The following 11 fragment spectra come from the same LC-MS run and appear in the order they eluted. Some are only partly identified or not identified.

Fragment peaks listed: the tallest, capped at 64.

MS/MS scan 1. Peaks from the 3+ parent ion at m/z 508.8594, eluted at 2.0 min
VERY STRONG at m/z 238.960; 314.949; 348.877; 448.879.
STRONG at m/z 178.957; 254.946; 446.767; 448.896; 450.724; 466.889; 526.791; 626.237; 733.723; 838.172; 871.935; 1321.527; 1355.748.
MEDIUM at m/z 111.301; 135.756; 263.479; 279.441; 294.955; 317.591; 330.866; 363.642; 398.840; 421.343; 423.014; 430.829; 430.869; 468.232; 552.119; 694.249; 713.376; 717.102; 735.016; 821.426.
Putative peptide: unknown
Observed mass: 1523.556 Da

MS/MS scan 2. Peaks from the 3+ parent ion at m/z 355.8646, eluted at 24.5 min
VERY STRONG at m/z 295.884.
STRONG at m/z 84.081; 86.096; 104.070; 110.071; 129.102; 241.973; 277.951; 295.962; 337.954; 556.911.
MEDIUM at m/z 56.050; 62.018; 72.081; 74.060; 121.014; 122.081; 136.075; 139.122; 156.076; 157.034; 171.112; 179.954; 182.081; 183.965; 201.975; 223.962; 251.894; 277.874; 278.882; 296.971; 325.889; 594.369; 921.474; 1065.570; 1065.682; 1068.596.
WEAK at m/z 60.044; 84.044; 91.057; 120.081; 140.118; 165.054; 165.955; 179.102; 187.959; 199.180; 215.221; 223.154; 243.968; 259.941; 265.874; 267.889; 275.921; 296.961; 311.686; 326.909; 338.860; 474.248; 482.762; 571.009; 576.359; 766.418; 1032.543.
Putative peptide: not identified
Observed mass: 1064.572 Da

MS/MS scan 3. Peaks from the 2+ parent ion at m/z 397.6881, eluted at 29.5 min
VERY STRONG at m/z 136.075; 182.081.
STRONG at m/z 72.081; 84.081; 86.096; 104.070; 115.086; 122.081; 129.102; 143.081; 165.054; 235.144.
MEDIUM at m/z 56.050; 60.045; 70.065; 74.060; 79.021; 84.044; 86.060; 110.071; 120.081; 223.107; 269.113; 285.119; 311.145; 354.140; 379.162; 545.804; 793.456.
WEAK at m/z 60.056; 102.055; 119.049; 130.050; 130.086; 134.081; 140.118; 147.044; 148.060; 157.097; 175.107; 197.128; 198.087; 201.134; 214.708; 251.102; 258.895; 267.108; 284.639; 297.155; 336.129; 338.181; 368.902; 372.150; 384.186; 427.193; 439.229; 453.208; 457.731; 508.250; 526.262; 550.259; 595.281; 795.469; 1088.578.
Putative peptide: AAAGGPTSY 65%
Observed mass: 793.362 Da
Fragment assignments:
  60.05 immonium S
  70.07 immonium P
  74.06 immonium T
  115.09 a(2)
  136.08 immonium Y
  143.08 b(2)
  182.08 y(1)
  251.10 y(2)-H2O
  269.11 y(2)
  508.25 b(7)-H2O
  526.26 b(7)
  595.28 b(8)-H2O

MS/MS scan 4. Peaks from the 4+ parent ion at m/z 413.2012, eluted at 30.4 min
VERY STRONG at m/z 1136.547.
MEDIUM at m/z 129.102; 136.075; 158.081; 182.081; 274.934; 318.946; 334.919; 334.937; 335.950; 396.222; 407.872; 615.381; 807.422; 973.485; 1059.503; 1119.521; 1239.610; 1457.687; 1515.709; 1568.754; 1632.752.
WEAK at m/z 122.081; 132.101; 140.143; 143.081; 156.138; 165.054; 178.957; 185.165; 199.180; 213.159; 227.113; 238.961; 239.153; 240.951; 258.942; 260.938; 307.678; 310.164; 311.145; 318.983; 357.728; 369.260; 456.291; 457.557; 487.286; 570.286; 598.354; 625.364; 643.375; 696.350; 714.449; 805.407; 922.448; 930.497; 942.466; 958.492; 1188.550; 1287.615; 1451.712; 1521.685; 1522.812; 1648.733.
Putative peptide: KSM[Oxidation]VEHYYRNVHA 90%
Calculated mass: 1648.7780 Da
Error: -1.4 ppm
Observed mass: 1648.776 Da
Fragment assignments:
  136.08 immonium Y
  227.11 y(2)
  922.45 y(7)
  1059.50 y(8)
  1188.55 y(9)
  1287.62 y(10)
  1457.69 y(12)-CH4SO
  1521.69 y(12)

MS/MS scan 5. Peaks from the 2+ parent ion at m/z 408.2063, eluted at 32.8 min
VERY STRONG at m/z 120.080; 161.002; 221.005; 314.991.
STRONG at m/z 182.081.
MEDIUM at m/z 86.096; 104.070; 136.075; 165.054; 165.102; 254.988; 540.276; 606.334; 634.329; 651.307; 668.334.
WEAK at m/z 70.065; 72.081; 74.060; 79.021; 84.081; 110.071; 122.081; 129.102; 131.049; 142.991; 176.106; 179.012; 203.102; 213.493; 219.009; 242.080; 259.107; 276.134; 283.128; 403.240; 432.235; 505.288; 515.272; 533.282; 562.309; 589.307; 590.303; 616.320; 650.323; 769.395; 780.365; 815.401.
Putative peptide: unassigned
Observed mass: 814.398 Da

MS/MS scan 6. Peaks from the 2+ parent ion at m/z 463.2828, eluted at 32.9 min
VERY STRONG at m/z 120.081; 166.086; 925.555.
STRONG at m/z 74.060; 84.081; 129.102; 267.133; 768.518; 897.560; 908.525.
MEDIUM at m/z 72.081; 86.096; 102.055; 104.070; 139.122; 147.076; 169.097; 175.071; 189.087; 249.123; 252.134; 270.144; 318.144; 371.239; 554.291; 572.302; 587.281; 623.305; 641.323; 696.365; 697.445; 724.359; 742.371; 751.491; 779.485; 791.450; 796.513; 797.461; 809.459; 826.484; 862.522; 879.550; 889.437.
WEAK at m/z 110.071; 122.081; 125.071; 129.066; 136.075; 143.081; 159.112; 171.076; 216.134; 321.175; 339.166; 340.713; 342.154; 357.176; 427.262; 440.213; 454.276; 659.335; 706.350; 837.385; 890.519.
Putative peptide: unidentified
Observed mass: 924.551 Da

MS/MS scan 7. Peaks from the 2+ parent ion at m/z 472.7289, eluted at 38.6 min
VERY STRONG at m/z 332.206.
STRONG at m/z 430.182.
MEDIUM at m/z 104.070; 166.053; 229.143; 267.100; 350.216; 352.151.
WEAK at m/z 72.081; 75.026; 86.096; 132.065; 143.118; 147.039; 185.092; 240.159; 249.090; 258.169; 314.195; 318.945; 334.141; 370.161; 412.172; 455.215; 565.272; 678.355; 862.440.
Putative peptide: AGADHIITM[Oxidation] 80%
Observed mass: 943.443 Da
Fragment assignments:
  86.10 immonium L/I
  166.05 y(1)
  249.09 y(2)-H2O
  267.10 y(2)
  565.27 b(6)
  678.36 b(7)

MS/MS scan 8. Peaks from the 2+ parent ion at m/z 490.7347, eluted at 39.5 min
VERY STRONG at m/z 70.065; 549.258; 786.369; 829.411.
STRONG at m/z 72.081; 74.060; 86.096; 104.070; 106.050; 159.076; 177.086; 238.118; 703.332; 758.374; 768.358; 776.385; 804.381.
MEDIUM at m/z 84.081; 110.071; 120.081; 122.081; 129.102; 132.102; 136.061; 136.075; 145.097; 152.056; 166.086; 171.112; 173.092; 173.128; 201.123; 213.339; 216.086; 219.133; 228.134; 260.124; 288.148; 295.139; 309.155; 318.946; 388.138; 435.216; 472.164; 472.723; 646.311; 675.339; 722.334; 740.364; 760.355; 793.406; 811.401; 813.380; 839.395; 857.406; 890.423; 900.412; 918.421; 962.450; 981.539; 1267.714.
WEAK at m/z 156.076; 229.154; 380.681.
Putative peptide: RMFGGPGTAS 98%
Calculated mass: 979.4546 Da
Error: +0.3 ppm
Observed mass: 979.455 Da
Fragment assignments:
  70.07 immonium P
  74.06 immonium T
  106.05 y(1)
  120.08 immonium F
  145.10 int(TA-CO)
  159.08 y(2)-H2O
  173.09 int(TA)
  177.09 y(2)
  260.12 y(3)-H2O
  288.15 b(2)
  435.22 b(3)
  549.26 b(5)
  646.31 b(6)
  675.34 a(7)
  703.33 b(7)
  776.39 a(8)
  786.37 b(8)-H2O
  804.38 b(8)
  857.41 b(9)-H2O

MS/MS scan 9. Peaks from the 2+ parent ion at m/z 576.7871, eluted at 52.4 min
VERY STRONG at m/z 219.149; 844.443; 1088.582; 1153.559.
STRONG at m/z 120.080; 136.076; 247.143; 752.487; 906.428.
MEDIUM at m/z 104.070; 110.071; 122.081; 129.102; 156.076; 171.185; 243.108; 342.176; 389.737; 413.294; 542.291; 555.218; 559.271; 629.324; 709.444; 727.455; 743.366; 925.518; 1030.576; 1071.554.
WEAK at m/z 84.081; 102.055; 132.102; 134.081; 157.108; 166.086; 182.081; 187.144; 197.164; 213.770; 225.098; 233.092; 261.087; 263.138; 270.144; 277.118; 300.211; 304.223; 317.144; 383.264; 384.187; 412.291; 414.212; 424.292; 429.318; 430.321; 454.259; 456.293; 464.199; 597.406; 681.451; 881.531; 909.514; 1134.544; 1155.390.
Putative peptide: FVYNSSLVSH 99%
Calculated mass: 1151.5611 Da
Error: -1.3 ppm
Observed mass: 1151.560 Da
Fragment assignments:
  110.07 immonium H
  120.08 immonium F
  136.08 immonium Y
  156.08 y(1)
  219.15 a(2)
  225.10 y(2)-H2O
  243.11 y(2)
  247.14 b(2)
  342.18 y(3)
  542.29 y(5)
  629.32 y(6)
  743.37 y(7)
  906.43 y(8)

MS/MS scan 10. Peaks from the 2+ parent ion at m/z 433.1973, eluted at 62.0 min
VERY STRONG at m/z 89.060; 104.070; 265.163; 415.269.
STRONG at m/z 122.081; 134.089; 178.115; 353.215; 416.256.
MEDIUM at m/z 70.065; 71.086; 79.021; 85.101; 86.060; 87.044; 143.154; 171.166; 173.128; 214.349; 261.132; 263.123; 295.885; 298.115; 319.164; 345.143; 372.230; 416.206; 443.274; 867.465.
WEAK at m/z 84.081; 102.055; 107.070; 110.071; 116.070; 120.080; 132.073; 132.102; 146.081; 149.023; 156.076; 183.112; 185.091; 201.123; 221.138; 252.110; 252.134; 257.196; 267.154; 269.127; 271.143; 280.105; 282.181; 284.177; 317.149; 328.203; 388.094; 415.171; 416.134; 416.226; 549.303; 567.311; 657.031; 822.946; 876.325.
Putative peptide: none found
Observed mass: 864.380 Da

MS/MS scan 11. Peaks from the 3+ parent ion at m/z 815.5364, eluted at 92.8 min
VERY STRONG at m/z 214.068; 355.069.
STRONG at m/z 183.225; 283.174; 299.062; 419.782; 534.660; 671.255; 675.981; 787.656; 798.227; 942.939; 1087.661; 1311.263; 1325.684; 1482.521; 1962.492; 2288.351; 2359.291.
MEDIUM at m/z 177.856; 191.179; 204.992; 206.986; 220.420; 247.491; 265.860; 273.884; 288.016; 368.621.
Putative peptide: none found
Observed mass: 2443.587 Da

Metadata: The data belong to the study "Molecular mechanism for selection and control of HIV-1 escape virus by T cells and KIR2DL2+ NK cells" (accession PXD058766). Species in the dataset: Homo sapiens and Human immunodeficiency virus 1. Sample conditions: strain: CD4.221-C*12:02; material: B lymphoblastoid cells; treatment: HIV-1 NL4-3 infection; genotype: virus wild type; time: 3 days post infection; extract: HLA class I peptides (W6/32 immunoprecipitation); fraction: even fraction pool. The samples were not digested with a protease. Mass spectrometer used: Q Exactive HF.